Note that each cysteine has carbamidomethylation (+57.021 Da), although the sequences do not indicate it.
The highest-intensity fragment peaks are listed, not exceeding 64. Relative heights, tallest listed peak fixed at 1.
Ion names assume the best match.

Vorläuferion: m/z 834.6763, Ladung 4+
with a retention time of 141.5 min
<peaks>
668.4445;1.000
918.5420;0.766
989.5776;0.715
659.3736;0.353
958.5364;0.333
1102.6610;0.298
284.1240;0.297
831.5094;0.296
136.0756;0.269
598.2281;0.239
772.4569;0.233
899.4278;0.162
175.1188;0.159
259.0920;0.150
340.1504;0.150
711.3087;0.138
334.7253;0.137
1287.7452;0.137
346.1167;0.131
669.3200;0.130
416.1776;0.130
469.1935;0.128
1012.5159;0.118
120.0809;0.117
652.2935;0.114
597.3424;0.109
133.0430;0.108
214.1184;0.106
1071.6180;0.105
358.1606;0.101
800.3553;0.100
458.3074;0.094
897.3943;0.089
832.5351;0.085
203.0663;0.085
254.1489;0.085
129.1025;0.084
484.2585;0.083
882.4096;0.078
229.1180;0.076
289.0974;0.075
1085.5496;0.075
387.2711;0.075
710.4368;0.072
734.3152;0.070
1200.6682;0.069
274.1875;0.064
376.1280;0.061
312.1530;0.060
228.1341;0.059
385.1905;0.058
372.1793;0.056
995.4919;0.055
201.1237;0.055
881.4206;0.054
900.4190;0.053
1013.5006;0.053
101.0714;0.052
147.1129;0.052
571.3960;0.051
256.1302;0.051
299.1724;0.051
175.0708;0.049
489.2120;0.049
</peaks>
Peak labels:
  668.4445 y6
  918.5420 y8
  989.5776 y9
  1102.6610 y10
  284.1240 b3-H2O
  831.5094 y7
  136.0756 Y immonium
  899.4278 b9
  175.1188 y1
  334.7253 y6^2+
  1287.7452 y12
  346.1167 internal-CGQ
  669.3200 b7
  416.1776 b4
  1012.5159 b10
  652.2935 b7-NH3
  597.3424 internal-PGVMVL
  133.0430 C(cam) immonium
  214.1184 internal-VN
  800.3553 b8
  458.3074 y4
  203.0663 b2
  254.1489 internal-PGV
  484.2585 internal-PGVMV
  882.4096 b9-NH3
  289.0974 internal-CGA
  387.2711 y3
  274.1875 y2
  376.1280 internal-SCGA
  385.1905 internal-PGVM
  995.4919 b10-NH3
  201.1237 internal-LS
  881.4206 b9-H2O
  101.0714 Q immonium
  571.3960 y5
  299.1724 internal-GQL
  175.0708 a2
Putative peptide: DSVNPGVMVLLSCGALSSTCGQLASYPLALVR (0.99)
Calculated monoisotopic mass: 3334.6724 Da
Intensity explained: 67%
Bond coverage: 17 of 31
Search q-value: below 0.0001
Source protein: Mitochondrial adenyl nucleotide antiporter SLC25A24 (Slc25a24, Q8BMD8)
Location: 377-408
Taxon: Mus musculus
Order not shown by the fragments: D1-S2, V3-N4, P5-V7, L11-C20, G21-Q22

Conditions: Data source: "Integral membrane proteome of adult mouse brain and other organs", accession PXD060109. The sample was sourced from Mus musculus. Recorded for this sample: genotype: wild type; material: bladder; extract: integral membrane fraction (carbonate-extracted); time: adult. The sample was digested using trypsin.